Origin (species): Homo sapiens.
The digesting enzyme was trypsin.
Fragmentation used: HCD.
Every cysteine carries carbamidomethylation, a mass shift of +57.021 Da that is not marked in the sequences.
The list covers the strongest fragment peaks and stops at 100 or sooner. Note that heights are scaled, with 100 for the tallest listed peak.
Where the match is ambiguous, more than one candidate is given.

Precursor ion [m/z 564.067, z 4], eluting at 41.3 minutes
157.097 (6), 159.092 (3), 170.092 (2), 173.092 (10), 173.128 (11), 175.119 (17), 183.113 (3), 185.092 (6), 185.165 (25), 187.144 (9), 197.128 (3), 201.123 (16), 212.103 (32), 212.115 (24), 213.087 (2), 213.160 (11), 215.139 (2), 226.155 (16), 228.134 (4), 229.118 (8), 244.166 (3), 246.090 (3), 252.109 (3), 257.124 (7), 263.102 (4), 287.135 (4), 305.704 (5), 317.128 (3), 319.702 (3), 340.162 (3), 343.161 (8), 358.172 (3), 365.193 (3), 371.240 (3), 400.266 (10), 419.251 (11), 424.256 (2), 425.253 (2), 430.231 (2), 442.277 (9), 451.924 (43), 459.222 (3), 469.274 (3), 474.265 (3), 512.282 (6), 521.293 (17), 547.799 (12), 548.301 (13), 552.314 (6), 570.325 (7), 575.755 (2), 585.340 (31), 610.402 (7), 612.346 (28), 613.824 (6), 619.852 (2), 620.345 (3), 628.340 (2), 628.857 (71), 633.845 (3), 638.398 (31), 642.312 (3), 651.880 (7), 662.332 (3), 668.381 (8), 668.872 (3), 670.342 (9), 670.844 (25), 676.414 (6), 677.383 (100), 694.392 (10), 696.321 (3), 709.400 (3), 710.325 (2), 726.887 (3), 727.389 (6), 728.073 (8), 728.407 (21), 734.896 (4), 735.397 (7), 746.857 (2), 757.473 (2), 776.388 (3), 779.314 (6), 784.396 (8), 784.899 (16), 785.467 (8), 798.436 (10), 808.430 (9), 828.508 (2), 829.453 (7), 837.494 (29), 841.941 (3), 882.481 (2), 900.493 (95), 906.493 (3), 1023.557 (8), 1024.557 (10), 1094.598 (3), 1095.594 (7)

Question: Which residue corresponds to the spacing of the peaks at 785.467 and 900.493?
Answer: Difference 115.026, in line with aspartate (D) (residue mass 115.027).

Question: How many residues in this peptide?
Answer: It has 21 residues.

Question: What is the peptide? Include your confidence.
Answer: ATIRPVFDPSKVRASGPGLER (firm)

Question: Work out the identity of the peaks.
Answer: PS-CO internal 157.097, b(2) 173.092, y(1) 175.119, PS internal 185.092, TI-CO internal 187.144, PV internal 197.128, GPG internal 212.103, DP internal 213.087, TI internal 215.139, FD internal 263.102, y(2)-NH3 287.135, b(6)^2 319.702, TIR internal 371.240, b(4)-NH3 425.253, b(4) 442.277, y(13)^3 451.924, PVFD internal 459.222, y(4) 474.265, y(10)^2 521.293, y(11)^2 585.340, a(6) 610.402, y(12)-H2O^2 619.852, y(12)-NH3^2 620.345, y(6) 628.340, y(12)^2 628.857, b(6) 638.398, y(13)-H2O^2 668.381, y(13)-NH3^2 668.872, y(13)^2 677.383, y(19)^3 694.392, y(20)^3 728.073, y(14)^2 734.896, a(7) 757.473, b(7) 785.467, y(15)^2 808.430, b(8)-H2O 882.481, b(8) 900.493, y(17)^2 906.493, y(10)-NH3 1024.557

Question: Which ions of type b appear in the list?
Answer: b2, b4, b6, b7 and b8.

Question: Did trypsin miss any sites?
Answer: Missed sites: 2, after K11 and R13.

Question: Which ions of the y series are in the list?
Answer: y1, y4, y6, y10, y11, y12, y13, y14, y15, y17, y19 and y20.

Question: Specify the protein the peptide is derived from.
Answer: Filamin-C (FLNC, Q14315), residues 1147 to 1167.